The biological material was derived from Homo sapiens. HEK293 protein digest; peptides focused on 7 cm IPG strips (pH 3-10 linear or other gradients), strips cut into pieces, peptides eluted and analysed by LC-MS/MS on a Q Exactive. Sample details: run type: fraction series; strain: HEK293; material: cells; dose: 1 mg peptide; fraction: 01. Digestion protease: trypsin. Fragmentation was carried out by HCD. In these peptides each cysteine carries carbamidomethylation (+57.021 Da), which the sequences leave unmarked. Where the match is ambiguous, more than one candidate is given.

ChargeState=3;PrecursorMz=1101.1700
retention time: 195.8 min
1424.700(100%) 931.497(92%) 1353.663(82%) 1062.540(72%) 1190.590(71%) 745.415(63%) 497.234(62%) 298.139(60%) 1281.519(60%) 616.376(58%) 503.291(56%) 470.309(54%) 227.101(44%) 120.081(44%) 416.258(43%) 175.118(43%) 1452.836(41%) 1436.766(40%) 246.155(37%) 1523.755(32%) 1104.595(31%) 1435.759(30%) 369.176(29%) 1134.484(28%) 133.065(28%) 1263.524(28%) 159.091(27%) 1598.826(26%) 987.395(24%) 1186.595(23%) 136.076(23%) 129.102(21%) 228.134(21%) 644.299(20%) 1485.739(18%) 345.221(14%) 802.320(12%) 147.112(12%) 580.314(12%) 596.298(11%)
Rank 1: LSGGDDDAAGQFFPEAAQ[Deamidated]VAYQMWELSAVAR, medium, 80%; or LSGGDDDAAGQFFPEAAQVAYQMWELSAVAR selected as M+1, very low, 20%
The 1 Da shift has two readings: isotope or deamidation.
From protein: Annexin A6 (ANXA6, P08133)
Location: 320-350
Protein's organism: Homo sapiens
Fragment ions (best match): 175.118 y1 +R, 246.155 y2 +A, 345.221 y3 +V, 416.258 y4 +A, 503.291 y5 +S, 616.376 y6 +L, 745.415 y7 +E, 931.497 y8 +W, 1062.540 y9 +M, 1190.590 y10 +Q, 1353.663 y11 +Y, 1424.700 y12 +A, 1523.755 y13 +V, 802.320 b9, 987.395 b11 +GQ, 1281.519 b13 +FF, 1263.524 b13-H2O, 227.101 internal-PE, 298.139 internal-PEA, 369.176 internal-PEAA, 120.081 imm F, 136.076 imm Y, 159.091 imm W